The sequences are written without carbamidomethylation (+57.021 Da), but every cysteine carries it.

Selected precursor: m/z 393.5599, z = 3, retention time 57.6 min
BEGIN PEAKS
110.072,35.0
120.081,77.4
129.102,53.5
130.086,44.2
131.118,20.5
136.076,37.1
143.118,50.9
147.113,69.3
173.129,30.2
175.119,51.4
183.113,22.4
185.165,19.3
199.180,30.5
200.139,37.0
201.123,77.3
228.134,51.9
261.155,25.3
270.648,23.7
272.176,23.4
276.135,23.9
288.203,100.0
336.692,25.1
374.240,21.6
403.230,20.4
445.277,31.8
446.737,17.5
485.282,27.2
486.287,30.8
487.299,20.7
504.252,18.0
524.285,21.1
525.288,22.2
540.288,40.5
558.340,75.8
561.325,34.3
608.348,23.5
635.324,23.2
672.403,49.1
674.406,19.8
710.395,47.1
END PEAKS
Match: IQNLGIHDIR
ID confidence: very high
Modifications: none
Elemental formula: C51H87N17O15
Precursor error: +0.9 ppm
Explained intensity: 23%
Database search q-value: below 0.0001
Neutral mass: 1177.658 Da
Annotated peaks:
- imm. H, 110.072
- y1, 175.119
- y4^2+, 270.648
- y2, 288.203
- y3, 403.230
- y9-H2O^2+, 524.285
- y4, 540.288
- y6, 710.395

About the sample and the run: Protease used: trypsin. The spectra were recorded with HCD fragmentation.